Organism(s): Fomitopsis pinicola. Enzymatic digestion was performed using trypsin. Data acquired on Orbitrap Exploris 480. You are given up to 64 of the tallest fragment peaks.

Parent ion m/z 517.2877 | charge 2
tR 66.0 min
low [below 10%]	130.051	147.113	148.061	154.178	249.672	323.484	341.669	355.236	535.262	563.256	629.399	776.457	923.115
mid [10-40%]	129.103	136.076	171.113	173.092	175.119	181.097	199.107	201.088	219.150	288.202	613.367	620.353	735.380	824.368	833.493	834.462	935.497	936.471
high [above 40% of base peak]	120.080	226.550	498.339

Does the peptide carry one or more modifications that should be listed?
Nope.

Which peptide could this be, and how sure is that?
AEGFLEVIR (confidence 99%)

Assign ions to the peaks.
- immonium F, 120.080
- a2, 173.092
- y1, 175.119
- b2, 201.088
- y2, 288.202
- y5, 629.399
- y6, 776.457
- y7, 833.493
Likely interfering peptide: GREGYFNIDPILR, 3+, precursor 517.28. Ions: y4 498.339, b5 563.256, y5 613.367, b7 824.368